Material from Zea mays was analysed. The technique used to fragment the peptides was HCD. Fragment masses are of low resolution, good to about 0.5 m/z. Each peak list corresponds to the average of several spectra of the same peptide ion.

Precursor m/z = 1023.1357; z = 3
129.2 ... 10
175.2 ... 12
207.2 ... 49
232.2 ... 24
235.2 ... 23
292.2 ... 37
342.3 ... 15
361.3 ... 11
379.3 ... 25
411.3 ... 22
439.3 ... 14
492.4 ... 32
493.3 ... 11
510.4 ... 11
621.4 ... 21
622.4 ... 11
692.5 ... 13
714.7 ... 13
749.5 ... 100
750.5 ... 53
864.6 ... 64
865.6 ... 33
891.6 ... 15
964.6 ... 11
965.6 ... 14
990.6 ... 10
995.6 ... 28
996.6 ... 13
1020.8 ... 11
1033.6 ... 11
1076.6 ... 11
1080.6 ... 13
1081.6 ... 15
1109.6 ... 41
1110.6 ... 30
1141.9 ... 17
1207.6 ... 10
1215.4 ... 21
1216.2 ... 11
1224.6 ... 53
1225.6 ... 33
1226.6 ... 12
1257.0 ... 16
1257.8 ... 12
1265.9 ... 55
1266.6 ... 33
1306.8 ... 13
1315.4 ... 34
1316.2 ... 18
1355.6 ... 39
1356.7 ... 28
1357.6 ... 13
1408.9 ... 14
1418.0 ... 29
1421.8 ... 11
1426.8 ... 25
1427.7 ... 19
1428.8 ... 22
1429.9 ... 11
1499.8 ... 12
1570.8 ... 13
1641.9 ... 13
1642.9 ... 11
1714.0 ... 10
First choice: SFGFVTFLEREDAAAAMDNMDGAELFGR
Match probability: 0.99
Mods: none; Share of listed intensity explained: 77%; Bonds covered: 22 of 27; Order taken from the database: S1-F2, T6-F7, L8-E9, R10-D12
Labelled peaks: y7 = 749.5; y8 = 864.6; y23++ = 1265.9; y11 = 1224.6; y7 M+1 = 750.5; a2 = 207.2; y10 = 1109.6; y12 = 1355.6; b3 = 292.2; y24++ = 1315.4; y11 M+1 = 1225.6; y8 M+1 = 865.6; y4 = 492.4; y10 M+1 = 1110.6; y9 = 995.6; y12 M+1 = 1356.7; y3 = 379.3; y13 = 1426.8; y2 = 232.2; b2 = 235.2; b12 = 1428.8; a4 = 411.3; y5 = 621.4; y22++ or b23-H2O++ = 1215.4; y13 M+1 = 1427.7; y21++ = 1141.9; b4 = 439.3; y9 M+1 = 996.6; b14 = 1570.8; y6 = 692.5; b15 = 1641.9; y1 = 175.2; b13 = 1499.8; b15 M+1 = 1642.9; y5 M+1 = 622.4; y4 M+1 = 493.3; y3-H2O = 361.3; a5 = 510.4; b12 M+1 = 1429.9; y19++ = 1020.8; y11-NH3 = 1207.6